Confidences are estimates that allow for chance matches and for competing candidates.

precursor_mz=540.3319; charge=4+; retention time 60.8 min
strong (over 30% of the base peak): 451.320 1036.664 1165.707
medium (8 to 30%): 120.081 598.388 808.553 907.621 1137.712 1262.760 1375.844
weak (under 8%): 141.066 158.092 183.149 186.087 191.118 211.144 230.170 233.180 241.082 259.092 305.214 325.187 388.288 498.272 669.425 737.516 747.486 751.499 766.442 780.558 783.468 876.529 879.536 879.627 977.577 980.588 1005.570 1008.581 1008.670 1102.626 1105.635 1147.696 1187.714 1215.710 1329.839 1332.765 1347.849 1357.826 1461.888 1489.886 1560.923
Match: [TMTpro]-K[TMTpro]AVEEPLNAFK[TMTpro]
ID confidence: 99%
PTMs: a TMTpro tag on the N-terminus, a TMTpro tag on K1 and a TMTpro tag on K11; Elemental formula: C81[13C]21H167N17[15N]6O26; Error: +0.3 ppm; Intensity explained: 89%; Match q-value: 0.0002; Measured neutral mass: 2157.298 Da; Order not shown by the fragments: none
Peak identities:
  451.320 y1
  598.388 y2
  669.425 y3
  783.468 y4
  737.516 b1
  808.553 b2
  907.621 b3
  1036.664 b4
  1165.707 b5
  1262.760 b6
  1375.844 b7
  1489.886 b8
  1560.923 b9
  766.442 y4-NH3
  1147.696 b5-H2O
  1357.826 b7-H2O
  780.558 a2
  879.627 a3
  1008.670 a4
  1137.712 a5
  1347.849 a7
  1461.888 a8
  158.092 internal-NA-CO
  183.149 internal-PL-CO
  186.087 internal-NA
  211.144 internal-PL
  241.082 internal-EE-H2O
  259.092 internal-EE
  325.187 internal-PLN
  120.081 immonium F
  305.214 tag ion

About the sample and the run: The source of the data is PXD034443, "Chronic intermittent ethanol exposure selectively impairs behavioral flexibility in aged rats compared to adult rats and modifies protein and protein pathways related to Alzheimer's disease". The sample derives from Rattus norvegicus. Sample conditions: material: hippocampus; time: aged (70 weeks old at start); tmt mix: ethanol gavage and water gavage rats; fraction: 9. Digestion was done with trypsin. The experiment used Q Exactive HF as its mass spectrometer.